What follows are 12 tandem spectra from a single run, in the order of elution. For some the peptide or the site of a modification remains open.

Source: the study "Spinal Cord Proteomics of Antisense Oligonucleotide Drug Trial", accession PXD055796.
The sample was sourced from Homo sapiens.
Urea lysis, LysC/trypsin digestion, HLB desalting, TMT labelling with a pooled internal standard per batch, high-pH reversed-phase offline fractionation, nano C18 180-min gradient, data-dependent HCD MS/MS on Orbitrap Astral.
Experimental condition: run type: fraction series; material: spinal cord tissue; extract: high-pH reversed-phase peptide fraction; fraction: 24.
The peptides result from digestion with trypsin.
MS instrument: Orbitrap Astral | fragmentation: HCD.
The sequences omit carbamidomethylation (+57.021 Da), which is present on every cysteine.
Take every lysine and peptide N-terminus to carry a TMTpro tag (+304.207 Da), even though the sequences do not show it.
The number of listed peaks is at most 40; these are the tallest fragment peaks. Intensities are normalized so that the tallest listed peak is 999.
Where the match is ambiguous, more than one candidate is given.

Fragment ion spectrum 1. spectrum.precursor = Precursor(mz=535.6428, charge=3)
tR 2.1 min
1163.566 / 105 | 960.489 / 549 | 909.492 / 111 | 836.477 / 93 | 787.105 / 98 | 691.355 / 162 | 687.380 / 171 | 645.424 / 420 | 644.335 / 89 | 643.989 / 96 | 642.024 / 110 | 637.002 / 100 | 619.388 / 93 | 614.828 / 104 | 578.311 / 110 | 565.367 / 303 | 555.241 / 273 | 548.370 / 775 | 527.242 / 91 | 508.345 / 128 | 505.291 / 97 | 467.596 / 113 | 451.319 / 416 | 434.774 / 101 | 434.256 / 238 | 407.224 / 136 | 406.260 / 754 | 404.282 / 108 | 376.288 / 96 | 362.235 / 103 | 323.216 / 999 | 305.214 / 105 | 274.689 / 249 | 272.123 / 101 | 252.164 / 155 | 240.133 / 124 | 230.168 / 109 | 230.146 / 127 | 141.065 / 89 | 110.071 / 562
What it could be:
* TPPSSGEPPK: very likely
PTMs: only the fixed ones | Calculated monoisotopic mass: 1603.9067 Da | Matched intensity: 53% | Protein match: Microtubule-associated protein tau (MAPT, P10636) | Position in protein: 498-507 | Taxon: Homo sapiens | Precursor neutral mass: 1603.907 Da
Explained peaks: 272.123 [PSS internal]; 274.689 [y2²⁺]; 305.214 [whole tag]; 323.216 [y3²⁺]; 406.260 [b1]; 451.319 [y1]; 548.370 [y2]; 555.241 [PPSSGE internal]; 645.424 [y3]; 960.489 [b7]

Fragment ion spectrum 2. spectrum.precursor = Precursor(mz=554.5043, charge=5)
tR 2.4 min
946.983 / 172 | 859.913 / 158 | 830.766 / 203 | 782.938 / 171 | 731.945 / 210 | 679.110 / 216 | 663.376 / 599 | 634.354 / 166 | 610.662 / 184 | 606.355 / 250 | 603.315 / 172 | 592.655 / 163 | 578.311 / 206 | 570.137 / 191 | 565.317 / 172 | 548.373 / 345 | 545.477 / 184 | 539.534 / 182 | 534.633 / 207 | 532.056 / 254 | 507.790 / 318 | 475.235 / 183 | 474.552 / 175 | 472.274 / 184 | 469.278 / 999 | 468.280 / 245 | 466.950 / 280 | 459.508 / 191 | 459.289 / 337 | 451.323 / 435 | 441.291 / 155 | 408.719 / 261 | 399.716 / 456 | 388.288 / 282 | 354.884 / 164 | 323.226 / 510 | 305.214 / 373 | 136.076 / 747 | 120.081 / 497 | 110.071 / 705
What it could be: unassigned
Precursor neutral mass: 2767.485 Da

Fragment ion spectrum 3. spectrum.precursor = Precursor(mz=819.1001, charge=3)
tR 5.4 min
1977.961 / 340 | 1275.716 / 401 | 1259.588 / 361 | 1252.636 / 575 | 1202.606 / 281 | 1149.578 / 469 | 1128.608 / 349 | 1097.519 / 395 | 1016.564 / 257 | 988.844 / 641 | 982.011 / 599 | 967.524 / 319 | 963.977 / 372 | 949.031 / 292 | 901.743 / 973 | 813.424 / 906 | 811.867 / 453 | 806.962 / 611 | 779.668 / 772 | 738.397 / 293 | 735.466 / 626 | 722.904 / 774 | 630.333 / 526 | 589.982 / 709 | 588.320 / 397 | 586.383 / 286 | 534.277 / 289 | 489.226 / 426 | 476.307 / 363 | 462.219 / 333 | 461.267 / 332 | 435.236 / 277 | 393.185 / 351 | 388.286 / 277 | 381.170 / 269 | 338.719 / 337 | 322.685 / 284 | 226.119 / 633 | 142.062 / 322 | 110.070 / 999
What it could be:
* MGYTPLHVGCHYGNIK: very likely
PTMs: only the fixed ones | Calculated monoisotopic mass: 2454.2797 Da | Matched intensity: 22% | Protein match: Ankyrin-3 (ANK3, Q12955) | Position in protein: 729-744 | Taxon: Homo sapiens | Precursor neutral mass: 2454.278 Da
Explained peaks: 110.070 [imm H]; 735.466 [y4]; 813.424 [p-NH3³⁺]; 967.524 [b6]; 982.011 [y14²⁺]; 1252.636 [y8]

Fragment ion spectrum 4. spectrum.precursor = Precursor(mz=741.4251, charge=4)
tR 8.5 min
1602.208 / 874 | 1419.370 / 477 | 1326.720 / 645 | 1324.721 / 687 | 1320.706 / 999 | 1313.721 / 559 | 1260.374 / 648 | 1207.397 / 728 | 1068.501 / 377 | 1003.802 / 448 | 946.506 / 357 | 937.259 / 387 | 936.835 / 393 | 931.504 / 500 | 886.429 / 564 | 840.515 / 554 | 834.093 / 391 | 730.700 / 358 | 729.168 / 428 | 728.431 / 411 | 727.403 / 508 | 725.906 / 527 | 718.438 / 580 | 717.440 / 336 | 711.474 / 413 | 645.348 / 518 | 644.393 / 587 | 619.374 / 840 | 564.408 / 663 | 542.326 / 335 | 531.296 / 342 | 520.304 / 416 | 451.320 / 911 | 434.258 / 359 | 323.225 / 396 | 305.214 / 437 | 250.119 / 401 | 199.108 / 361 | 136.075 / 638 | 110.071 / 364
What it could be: unidentified
Precursor neutral mass: 2961.671 Da

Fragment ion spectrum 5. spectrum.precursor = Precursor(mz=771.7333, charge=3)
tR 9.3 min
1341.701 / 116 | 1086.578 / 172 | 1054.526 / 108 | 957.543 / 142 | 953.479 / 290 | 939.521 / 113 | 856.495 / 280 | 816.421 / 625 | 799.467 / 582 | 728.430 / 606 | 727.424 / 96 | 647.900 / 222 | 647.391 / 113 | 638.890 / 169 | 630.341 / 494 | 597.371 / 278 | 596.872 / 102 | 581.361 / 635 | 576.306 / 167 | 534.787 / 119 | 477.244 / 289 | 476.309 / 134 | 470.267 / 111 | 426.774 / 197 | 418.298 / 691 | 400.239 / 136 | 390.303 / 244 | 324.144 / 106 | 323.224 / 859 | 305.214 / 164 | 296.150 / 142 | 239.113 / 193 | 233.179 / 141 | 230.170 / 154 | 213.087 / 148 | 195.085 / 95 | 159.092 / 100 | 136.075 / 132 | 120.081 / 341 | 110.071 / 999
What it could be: none found
Precursor neutral mass: 2312.178 Da

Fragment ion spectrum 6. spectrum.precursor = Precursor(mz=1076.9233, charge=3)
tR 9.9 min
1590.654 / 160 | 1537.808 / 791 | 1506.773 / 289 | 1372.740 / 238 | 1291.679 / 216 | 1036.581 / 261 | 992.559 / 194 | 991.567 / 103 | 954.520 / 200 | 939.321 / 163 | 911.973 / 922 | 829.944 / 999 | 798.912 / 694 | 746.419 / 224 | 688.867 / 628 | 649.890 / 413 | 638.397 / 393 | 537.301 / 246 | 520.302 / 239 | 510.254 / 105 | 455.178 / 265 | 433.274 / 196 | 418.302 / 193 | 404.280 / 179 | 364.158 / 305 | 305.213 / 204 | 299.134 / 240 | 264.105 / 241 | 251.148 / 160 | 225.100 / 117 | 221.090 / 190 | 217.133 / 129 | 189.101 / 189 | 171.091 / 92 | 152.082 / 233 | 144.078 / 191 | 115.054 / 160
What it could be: unassigned
Precursor neutral mass: 3227.748 Da

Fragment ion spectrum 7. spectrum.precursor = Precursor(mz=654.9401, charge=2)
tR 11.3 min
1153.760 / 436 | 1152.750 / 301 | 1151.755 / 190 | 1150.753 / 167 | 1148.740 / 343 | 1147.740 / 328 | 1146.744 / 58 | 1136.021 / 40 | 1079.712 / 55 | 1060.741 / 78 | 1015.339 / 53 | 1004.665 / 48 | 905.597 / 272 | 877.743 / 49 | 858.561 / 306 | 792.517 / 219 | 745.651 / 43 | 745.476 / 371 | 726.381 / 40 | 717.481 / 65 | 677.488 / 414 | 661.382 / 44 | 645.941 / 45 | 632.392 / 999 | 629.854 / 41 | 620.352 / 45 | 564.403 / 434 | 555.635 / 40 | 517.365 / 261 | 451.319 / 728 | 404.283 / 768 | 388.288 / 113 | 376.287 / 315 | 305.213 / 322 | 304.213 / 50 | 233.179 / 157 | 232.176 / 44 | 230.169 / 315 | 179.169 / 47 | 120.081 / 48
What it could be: no confident match
Precursor neutral mass: 1307.866 Da

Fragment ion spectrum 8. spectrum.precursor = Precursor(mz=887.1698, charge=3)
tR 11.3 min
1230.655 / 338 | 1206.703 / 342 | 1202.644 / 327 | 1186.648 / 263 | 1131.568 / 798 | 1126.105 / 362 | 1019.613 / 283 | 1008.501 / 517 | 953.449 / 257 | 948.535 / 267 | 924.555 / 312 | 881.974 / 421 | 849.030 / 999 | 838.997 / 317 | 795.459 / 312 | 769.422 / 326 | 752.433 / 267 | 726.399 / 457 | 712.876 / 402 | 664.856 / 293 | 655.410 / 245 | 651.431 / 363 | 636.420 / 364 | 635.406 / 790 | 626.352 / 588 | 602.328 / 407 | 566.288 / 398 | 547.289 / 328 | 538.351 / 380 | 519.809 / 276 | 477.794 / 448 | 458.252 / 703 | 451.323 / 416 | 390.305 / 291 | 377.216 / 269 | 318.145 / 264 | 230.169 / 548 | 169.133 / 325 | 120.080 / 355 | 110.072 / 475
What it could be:
* LSSWHTDVPPISSTLVPSK: very likely
PTMs: only the fixed ones | Calculated monoisotopic mass: 2658.4878 Da | Matched intensity: 35% | Protein match: Centrosomal protein of 97 kDa (CEP97, Q8IW35) | Position in protein: 646-664 | Taxon: Homo sapiens | Precursor neutral mass: 2658.488 Da
Explained peaks: 110.072 [imm H]; 390.305 [a1]; 451.323 [y1]; 458.252 [b5²⁺]; 538.351 [y2]; 566.288 [b7²⁺]; 635.406 [y3]; 712.876 [b10²⁺]; 769.422 [b11²⁺]; 1131.568 [b7]; 1202.644 [a8]; 1230.655 [b8]

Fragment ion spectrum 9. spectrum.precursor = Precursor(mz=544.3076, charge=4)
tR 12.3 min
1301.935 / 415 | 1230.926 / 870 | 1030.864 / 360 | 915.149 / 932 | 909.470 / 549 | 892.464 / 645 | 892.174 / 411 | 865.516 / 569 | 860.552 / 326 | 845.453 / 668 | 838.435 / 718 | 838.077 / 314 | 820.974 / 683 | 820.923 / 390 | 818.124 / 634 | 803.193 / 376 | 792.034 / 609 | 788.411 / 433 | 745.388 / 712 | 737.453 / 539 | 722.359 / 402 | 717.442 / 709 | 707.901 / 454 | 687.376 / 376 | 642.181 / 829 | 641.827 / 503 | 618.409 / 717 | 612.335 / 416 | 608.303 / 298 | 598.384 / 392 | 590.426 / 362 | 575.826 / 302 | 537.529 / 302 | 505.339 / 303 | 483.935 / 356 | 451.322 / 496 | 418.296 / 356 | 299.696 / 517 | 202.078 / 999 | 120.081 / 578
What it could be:
* LSLLEVGCGTGANFK: near certain
PTMs: only the fixed ones | Calculated monoisotopic mass: 2173.2062 Da | Matched intensity: 18% | Protein match: Thiol S-methyltransferase TMT1A (TMT1A, Q9H8H3) | Position in protein: 72-86 | Taxon: Homo sapiens | Precursor neutral mass: 2173.201 Da
Explained peaks: 120.081 [imm F]; 299.696 [y2²⁺]; 418.296 [b1]; 451.322 [y1]; 598.384 [y2]; 608.303 [y9²⁺]; 618.409 [b3]; 722.359 [y11²⁺]

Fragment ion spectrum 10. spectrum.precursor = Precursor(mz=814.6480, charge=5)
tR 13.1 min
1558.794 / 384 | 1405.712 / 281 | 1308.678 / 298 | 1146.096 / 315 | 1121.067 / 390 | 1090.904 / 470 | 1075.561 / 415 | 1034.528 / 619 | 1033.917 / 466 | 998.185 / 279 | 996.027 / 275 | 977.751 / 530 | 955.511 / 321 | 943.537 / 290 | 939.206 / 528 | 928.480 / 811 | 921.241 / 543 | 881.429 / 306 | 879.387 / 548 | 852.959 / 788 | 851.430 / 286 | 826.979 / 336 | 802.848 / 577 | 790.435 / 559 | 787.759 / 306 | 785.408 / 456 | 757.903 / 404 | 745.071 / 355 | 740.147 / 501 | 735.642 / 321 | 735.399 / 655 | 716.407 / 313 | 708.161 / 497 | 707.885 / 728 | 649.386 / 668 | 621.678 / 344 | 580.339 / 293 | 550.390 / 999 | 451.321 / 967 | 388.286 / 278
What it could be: unassigned
Precursor neutral mass: 4068.204 Da

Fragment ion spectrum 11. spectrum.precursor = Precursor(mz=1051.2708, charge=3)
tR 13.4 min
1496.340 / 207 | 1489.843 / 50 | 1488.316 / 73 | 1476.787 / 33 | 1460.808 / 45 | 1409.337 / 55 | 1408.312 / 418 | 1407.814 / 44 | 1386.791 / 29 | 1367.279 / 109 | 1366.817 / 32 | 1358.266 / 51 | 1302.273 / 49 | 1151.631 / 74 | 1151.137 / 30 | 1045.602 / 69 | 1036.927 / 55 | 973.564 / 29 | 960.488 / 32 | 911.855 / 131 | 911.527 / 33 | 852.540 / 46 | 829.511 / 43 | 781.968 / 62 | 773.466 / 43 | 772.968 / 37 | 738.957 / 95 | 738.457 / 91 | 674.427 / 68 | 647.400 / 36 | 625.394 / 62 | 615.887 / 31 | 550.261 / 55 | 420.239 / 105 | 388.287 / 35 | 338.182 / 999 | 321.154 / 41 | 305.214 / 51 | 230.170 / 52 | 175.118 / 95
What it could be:
* DKPVTVVQSIGTEVIGTLRPDYR: very likely
PTMs: only the fixed ones | Calculated monoisotopic mass: 3150.7898 Da | Matched intensity: 58% | Protein match: Hepatic and glial cell adhesion molecule (HEPACAM, Q14CZ8) | Position in protein: 74-96 | Taxon: Homo sapiens | Precursor neutral mass: 3150.791 Da
Explained peaks: 175.118 [y1]; 305.214 [whole tag]; 321.154 [y2-NH3]; 338.182 [y2]; 420.239 [b1]; 550.261 [y4]; 615.887 [b6-H2O²⁺]; 674.427 [b7²⁺]; 738.457 [b8²⁺]; 738.957 [b8²⁺ 13C]; 772.968 [b9-H2O²⁺]; 773.466 [b9-NH3²⁺]; 781.968 [b9²⁺]; 829.511 [b10-H2O²⁺]; 852.540 [b2]; 911.527 [y22³⁺]; 960.488 [y8-NH3]; 973.564 [b13-NH3²⁺]; 1045.602 [p-NH3³⁺]; 1358.266 [y22-NH3²⁺]; 1407.814 [b21²⁺]; 1476.787 [y13]

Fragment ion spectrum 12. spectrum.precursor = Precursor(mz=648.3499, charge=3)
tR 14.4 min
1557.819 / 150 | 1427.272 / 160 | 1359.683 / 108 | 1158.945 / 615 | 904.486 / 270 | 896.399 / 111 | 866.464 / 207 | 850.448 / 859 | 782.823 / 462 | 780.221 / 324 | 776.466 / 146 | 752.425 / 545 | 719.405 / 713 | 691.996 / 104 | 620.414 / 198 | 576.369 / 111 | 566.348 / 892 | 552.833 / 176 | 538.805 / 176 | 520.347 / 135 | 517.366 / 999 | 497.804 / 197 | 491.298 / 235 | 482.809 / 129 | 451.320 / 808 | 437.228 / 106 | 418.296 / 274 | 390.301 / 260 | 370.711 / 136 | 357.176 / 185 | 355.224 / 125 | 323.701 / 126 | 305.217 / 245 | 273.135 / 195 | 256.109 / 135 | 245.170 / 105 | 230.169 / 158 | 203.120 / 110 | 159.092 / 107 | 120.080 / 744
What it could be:
* WLDMLNNWDK: very likely
PTMs: only the fixed ones | Calculated monoisotopic mass: 1942.0268 Da | Matched intensity: 40% | Protein match: TBC1 domain family member 10A (TBC1D10A, Q9BXI6) | Position in protein: 86-95 | Taxon: Homo sapiens | Precursor neutral mass: 1942.028 Da
Explained peaks: 159.092 [imm W]; 305.217 [whole tag]; 451.320 [y1]; 491.298 [b1]; 566.348 [y2]; 719.405 [b3]; 752.425 [y3]; 850.448 [b4]; 866.464 [y4]; 1359.683 [b8-H2O]